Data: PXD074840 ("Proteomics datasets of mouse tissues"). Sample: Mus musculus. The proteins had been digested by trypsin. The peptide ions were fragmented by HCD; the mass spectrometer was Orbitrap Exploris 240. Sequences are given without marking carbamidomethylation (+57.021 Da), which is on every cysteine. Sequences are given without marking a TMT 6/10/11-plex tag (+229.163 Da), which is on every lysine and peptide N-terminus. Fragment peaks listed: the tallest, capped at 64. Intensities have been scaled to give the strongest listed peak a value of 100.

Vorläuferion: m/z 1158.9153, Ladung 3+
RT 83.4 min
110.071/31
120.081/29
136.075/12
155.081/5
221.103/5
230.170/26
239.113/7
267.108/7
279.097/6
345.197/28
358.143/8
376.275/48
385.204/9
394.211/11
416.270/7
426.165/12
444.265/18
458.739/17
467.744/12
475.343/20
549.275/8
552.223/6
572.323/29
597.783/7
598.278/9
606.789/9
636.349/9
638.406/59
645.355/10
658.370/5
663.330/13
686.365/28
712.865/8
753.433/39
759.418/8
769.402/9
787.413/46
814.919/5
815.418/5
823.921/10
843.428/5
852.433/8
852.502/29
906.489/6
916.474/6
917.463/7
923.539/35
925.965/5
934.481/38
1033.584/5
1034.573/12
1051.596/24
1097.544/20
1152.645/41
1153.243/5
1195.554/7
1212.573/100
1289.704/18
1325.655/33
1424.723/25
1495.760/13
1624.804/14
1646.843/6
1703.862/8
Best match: DVQNTFYDIVAEFGPMEHTQAVDYVK
Assignment confidence: confident, 99%
Modifications: only the fixed ones
Calculated mass: 3473.7219 Da
Explained intensity: 90%
Bonds covered: 23 of 25
From protein: NADPH--cytochrome P450 reductase (Por, P37040)
Position in protein: 639-664
Protein's organism: Mus musculus
Peak assignments:
110.071/31 immonium H
120.081/29 immonium F
136.075/12 immonium Y
155.081/5 GP internal
221.103/5 HT-H2O internal
230.170/26 tag ion
239.113/7 HT internal
267.108/7 EH internal
279.097/6 YD internal
345.197/28 b_1
358.143/8 PME internal
376.275/48 y_1
385.204/9 unknown
394.211/11 unknown
416.270/7 a_2
426.165/12 FYD internal
444.265/18 b_2
458.739/17 unknown
467.744/12 unknown
475.343/20 y_2
549.275/8 unknown
552.223/6 unknown
572.323/29 b_3
597.783/7 unknown
598.278/9 unknown
606.789/9 unknown
636.349/9 y_9-H2O^2
638.406/59 y_3
645.355/10 y_9^2
658.370/5 a_4
663.330/13 unknown
686.365/28 b_4
712.865/8 unknown
753.433/39 y_4
759.418/8 a_5
769.402/9 b_5-H2O
787.413/46 b_5
814.919/5 y_12-H2O^2
815.418/5 y_12-H2O^2 iso1
823.921/10 y_12^2
843.428/5 y_13-H2O^2
852.433/8 y_13^2
852.502/29 y_5
906.489/6 a_6
916.474/6 b_6-H2O
917.463/7 b_6-NH3
923.539/35 y_6
925.965/5 y_14^2
934.481/38 b_6
1033.584/5 y_7-H2O
1034.573/12 y_7-NH3
1051.596/24 y_7
1097.544/20 b_7
1152.645/41 y_8
1153.243/5 parent-NH3^3
1195.554/7 b_8-NH3
1212.573/100 b_8
1289.704/18 y_9
1325.655/33 b_9
1424.723/25 b_10
1495.760/13 b_11
1624.804/14 b_12
1646.843/6 y_12
1703.862/8 y_13